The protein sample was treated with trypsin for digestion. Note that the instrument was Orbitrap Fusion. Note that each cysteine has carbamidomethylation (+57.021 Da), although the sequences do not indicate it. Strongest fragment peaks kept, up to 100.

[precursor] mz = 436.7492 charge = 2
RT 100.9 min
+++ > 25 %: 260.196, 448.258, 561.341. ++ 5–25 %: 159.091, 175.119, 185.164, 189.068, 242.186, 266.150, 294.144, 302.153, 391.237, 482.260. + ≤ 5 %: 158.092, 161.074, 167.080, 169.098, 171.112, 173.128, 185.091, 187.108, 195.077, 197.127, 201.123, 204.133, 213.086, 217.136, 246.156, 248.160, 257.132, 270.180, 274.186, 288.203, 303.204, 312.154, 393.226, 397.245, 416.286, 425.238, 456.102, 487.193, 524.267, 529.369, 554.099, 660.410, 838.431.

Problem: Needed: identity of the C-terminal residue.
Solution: Lysine (K).

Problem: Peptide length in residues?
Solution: 8 residues long.

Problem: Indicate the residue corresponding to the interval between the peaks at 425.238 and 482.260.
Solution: With a residue mass of 57.021, glycine (G) matches the gap of 57.022.

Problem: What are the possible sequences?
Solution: [-17.0265]-QTVIGMLK - 99%

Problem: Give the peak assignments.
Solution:
260.196  y2
391.237  y3
448.258  y4
561.341  y5
660.410  y6
213.086  b2
312.154  b3
425.238  b4
482.260  b5
242.186  y2-H2O
195.077  b2-H2O
294.144  b3-H2O
185.091  a2
397.245  a4
161.074  internal GM-CO
171.112  internal IG
173.128  internal TV-CO
189.068  internal GM
201.123  internal TV
270.180  internal VIG
302.153  internal IGM

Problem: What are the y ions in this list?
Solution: y2, y3, y4, y5 and y6.

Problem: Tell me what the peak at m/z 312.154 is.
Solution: The ion observed at m/z 312.154 is b3. It represents the first 3 residues (QTV), charge 1+.

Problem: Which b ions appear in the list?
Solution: b2, b3, b4 and b5.